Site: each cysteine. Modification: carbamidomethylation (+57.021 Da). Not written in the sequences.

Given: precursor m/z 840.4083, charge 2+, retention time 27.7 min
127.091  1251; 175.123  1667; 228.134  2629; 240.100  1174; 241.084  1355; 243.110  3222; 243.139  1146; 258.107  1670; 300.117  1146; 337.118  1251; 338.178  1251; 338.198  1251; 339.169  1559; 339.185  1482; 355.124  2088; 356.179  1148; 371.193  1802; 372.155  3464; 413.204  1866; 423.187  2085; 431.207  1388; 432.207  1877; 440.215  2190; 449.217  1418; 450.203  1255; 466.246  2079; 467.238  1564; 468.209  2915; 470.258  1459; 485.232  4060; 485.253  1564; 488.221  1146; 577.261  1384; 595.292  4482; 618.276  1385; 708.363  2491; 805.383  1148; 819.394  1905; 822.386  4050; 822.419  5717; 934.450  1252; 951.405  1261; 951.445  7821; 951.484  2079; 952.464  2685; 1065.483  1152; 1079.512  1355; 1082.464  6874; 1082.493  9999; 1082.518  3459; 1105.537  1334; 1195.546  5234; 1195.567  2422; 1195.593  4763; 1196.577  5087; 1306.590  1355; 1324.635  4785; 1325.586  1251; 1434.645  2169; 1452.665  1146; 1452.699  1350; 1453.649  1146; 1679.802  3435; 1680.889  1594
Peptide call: INQELMENLEQYR (99%)
Mods: none | Error: +2.1 ppm | Backbone bonds with an ion: 10 of 12 | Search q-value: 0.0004 | Precursor neutral mass: 1678.802 Da
Peak assignments: 1082.493 = y8; 951.445 = y7; 822.419 = y6; 1196.577 = b10-H2O; 1324.635 = y10; 595.292 = y4; 485.232 = b4; 1679.802 = parent; 468.209 = b4-NH3; 228.134 = b2; 708.363 = y5; 1195.567 = y9; 1434.645 = y11-H2O; 466.246 = y3; 371.193 = internal QEL; 258.107 = internal QE; 339.169 = b3-NH3; 449.217 = y3-NH3; 1306.590 = y10-H2O; 338.178 = y2; 1325.586 = b11-NH3; 1065.483 = y8-NH3; 805.383 = y6-NH3; 1452.665 = y11

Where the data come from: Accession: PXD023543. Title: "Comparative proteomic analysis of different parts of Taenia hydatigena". The sample material stems from Taenia hydatigena. Enzymatic digestion was performed using trypsin. The instrument used was TripleTOF 5600.